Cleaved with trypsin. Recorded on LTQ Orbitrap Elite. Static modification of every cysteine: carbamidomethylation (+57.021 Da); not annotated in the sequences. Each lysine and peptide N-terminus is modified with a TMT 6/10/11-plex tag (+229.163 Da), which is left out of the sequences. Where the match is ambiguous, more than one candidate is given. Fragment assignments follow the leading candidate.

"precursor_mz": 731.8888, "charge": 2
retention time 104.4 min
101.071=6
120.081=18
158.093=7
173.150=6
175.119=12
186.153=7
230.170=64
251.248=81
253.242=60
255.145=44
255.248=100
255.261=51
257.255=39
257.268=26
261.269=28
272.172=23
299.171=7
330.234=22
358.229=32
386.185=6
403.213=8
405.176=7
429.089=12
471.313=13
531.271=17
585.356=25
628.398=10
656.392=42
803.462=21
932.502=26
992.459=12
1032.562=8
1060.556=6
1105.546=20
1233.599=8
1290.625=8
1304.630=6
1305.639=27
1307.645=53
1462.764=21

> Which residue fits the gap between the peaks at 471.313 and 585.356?
Taking the difference yields 114.043, in agreement with asparagine (N), residue mass 114.043.

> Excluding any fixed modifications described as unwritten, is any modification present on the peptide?
No modifications to list.

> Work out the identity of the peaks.
* 175.119 = y1+ +R
* 272.172 = y2+ +P
* 403.213 = y3+ +M
* 531.271 = y4+ +Q
* 992.459 = y8+
* 1105.546 = y9+ +L
* 358.229 = b1+ +Q
* 471.313 = b2+ +L
* 585.356 = b3+ +N
* 656.392 = b4+ +A
* 803.462 = b5+ +F
* 932.502 = b6+ +E
* 1060.556 = b7+ +Q
* 158.093 = y1-NH3+
* 255.145 = y2-NH3+
* 386.185 = y3-NH3+
* 330.234 = a1+
* 628.398 = a4+
* 1032.562 = a7+
* 1462.764 = prec+
* 299.171 = int. LNA
* 405.176 = int. FEQ
* 101.071 = imm Q
* 120.081 = imm F
* 230.170 = cleaved tag

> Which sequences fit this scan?
QLNAFEQMPR 99%